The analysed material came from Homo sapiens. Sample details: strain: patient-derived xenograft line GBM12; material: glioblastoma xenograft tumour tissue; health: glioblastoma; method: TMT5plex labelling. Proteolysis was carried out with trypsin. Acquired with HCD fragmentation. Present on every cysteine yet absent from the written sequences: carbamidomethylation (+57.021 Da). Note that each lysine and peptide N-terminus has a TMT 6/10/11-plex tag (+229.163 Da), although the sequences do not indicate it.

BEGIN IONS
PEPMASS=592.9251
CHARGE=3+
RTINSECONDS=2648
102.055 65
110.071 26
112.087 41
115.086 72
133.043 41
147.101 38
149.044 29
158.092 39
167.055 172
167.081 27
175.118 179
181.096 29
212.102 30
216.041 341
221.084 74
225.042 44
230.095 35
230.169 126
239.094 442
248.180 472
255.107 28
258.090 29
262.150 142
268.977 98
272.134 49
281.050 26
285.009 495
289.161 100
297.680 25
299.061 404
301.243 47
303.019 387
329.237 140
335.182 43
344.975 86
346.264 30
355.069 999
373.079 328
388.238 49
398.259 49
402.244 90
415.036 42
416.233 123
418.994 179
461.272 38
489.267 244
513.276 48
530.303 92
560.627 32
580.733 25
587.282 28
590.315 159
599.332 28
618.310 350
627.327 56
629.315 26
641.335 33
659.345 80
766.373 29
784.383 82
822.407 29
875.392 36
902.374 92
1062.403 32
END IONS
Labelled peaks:
mz,ion
175.118,y1 +R
289.161,y2 +N
402.244,y3 +L
530.303,y4 +Q
659.345,y5 +E
902.374,y6 +Y(ph)
1062.403,y7 +C
329.237,b1 +V
489.267,b2 +C
618.310,b3 +E
875.392,b5 +PC
158.092,y1-NH3
272.134,y2-NH3
513.276,y4-NH3
641.335,y5-H2O
301.243,a1
461.272,a2
590.315,a3
102.055,E immonium
112.087,R-NH3 immonium
133.043,C(cam) immonium
216.041,Y(ph) immonium
230.169,cleaved tag
Likeliest peptide: VCEPCY(ph)EQLNR
Reliability: 0.99
Mods: phosphorylation on Y6; Mass error: -2.3 ppm; Explained intensity: 31%; Backbone bonds with an ion: 10 of 10; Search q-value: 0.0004; From protein: Hepatocyte growth factor-regulated tyrosine kinase substrate (HGS, O14964); Protein positions: 211-221; Species: Homo sapiens; Observed mass: 1775.753 Da; Residues the ladder does not order: none